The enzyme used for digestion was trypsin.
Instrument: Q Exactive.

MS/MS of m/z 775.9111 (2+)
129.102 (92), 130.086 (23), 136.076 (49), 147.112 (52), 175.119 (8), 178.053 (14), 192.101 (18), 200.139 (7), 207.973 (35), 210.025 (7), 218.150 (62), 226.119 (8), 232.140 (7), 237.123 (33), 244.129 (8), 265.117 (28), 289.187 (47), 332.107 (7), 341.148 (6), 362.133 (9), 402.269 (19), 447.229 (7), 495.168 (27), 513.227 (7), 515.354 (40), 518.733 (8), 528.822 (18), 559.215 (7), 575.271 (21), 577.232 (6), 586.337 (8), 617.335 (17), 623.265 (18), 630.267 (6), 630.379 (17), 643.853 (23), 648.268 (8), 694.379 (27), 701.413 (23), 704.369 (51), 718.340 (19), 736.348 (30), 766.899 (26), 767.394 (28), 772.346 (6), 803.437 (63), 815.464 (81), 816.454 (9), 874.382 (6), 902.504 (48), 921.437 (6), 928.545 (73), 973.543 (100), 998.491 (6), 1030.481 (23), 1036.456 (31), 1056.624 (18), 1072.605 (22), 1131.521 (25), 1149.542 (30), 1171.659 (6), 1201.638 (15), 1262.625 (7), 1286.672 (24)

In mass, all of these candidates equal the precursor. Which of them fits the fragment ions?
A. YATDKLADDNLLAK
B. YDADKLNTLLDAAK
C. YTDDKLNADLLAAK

C, peptide YTDDKLNADLLAAK.

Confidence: secure, 99%
Peak assignments: y1-H2O 129.102; y1-NH3 130.086; Y immonium 136.076; y1 147.112; y2-H2O 200.139; y2 218.150; a2 237.123; int. DK 244.129; b2 265.117; y3 289.187; int. TDD 332.107; b3-H2O 362.133; y4 402.269; b4 495.168; y5 515.354; b9^2 518.733; y10^2 528.822; b10^2 575.271; y11^2 586.337; b5 623.265; y6 630.379; y12^2 643.853; y13^2 694.379; y7 701.413; b6-H2O 718.340; b6 736.348; p-H2O^2 766.899; p-NH3^2 767.394; y8 815.464; b8 921.437; y9 928.545; b9 1036.456; y10 1056.624; b10-H2O 1131.521; b10 1149.542; y11 1171.659; b11 1262.625